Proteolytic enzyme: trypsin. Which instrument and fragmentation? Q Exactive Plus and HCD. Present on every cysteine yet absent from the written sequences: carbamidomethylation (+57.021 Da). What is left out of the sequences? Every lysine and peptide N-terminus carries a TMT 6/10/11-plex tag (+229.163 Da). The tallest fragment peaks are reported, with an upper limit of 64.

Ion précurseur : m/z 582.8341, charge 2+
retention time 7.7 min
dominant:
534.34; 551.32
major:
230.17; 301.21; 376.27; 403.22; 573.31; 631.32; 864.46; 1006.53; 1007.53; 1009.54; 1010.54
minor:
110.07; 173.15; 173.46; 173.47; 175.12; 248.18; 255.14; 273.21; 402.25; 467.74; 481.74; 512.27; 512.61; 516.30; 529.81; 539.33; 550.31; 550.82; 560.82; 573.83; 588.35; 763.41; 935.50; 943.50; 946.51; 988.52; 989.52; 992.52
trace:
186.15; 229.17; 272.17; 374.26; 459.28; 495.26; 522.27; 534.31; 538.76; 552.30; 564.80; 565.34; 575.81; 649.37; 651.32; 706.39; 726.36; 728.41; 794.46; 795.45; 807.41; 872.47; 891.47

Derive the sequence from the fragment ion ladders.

The precursor ion at m/z 582.8341 carries charge 2+, so its neutral mass is 1163.654 Da.

We read the y series from the C-terminus, starting from water plus a proton (19.018):
y1 376.27: +357.25 = K(+229.16)
y3 534.34: +158.07 = a gap that may be A + S, or G + T (this step gives no order)
y4 649.37: +115.03 = maybe D
y5 706.39: +57.02 = G
y6 763.41: +57.02 = G
y7 864.46: +101.05 = T
Delta (MH+ - last y): 300.20 = A with the terminal +229.16

b series, N-terminal end first, starting from the mass of a proton (1.007):
b1 301.21: +300.20 = A with the terminal +229.16
b2 402.25: +101.04 = T
b3 459.28: +57.03 = G
b4 516.30: +57.02 = G
b5 631.32: +115.02 = maybe D
What is left from the last b ion to MH+ less water: 515.33 = an unresolved gap

Sequence with mass gaps: ATGG{115.02}{158.07}K.

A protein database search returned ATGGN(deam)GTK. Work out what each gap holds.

N(deam) accounts for the 115.02 gap (calc. 115.027).
GT accounts for the 158.07 gap (calc. 158.069).
Whole peptide: calculated 1163.655 Da, measured 1163.654.

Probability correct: 99%
Marked peaks: y3 534.34, tag ion 230.17, b5 631.32, y1 376.27, y7 864.46, b1 301.21, parent-H2O^2 573.83, y6 763.41, b2 402.25, a1 273.21, b4 516.30, y5 706.39, b3 459.28, y4 649.37, a2 374.26